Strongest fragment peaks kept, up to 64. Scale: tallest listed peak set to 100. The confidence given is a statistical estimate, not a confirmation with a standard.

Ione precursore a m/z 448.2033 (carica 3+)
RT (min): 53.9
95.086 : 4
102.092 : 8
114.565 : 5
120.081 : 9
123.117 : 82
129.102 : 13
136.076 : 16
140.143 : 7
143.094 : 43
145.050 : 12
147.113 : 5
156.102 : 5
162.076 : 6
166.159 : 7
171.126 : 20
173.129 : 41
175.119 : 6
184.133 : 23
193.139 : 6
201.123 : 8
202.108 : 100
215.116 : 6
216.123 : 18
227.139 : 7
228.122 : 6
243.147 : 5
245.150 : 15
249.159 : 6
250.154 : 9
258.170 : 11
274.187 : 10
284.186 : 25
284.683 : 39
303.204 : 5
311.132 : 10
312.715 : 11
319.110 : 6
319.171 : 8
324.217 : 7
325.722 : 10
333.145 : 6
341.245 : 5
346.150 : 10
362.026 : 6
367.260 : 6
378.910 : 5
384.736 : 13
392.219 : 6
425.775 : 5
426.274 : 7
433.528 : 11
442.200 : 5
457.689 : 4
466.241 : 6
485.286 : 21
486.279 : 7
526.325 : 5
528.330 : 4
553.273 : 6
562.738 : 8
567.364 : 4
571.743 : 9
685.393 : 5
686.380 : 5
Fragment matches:
a2: 173.129
y10++: 571.743
imm(F): 120.081
b2: 201.123
y10-H2O++: 562.738
y3: 319.171
y5: 553.273
y4: 466.241
y1: 175.119
parent-H2O+++: 442.200
y8++: 457.689
Peptide: TVEVPEPSFGSR with a calcium ion in place of two protons (+37.947 Da) (unlocalised) - 40%

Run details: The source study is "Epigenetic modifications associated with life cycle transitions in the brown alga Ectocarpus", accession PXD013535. The sample under study is from Ectocarpus siliculosus. Sample conditions: strain: Ec32; material: histones from isolated nuclei; extract: acid-extracted histones, SDS-PAGE gel band, protease digest. Digestion enzyme: trypsin. Peptides were fragmented with HCD and the spectra were recorded on Q Exactive HF-X.